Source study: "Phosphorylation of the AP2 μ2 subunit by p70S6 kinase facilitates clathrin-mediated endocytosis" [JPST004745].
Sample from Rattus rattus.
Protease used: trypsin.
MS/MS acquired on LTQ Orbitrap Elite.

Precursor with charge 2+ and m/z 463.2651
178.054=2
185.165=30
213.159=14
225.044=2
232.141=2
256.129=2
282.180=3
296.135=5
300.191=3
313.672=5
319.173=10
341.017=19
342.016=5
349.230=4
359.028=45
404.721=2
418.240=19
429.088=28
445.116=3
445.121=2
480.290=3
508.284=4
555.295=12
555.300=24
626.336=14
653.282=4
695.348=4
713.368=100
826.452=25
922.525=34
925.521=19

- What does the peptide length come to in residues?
  Residues: 9.

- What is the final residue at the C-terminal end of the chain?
  Arginine [R].

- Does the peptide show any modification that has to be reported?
  None.

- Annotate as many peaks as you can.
  232.141 [y2], 319.173 [y3], 418.240 [y4], 555.300 [y5], 626.336 [y6], 313.672 [y6++], 713.368 [y7], 826.452 [y8], 213.159 [b2], 300.191 [b3], 508.284 [b5], 404.721 [y8-H2O++], 282.180 [b3-H2O], 185.165 [a2], 480.290 [a5], 925.521 [precursor], 296.135 [internal SAH]

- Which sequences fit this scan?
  {"VLSAHVSGR": "99%"}

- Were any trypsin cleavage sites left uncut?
  There are none.

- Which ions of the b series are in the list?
  b2, b3 and b5.

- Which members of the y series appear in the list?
  y2, y3, y4, y5, y6, y7 and y8.

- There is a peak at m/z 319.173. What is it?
  m/z 319.173, ion y3, the last 3 residues (SGR), charge 1+.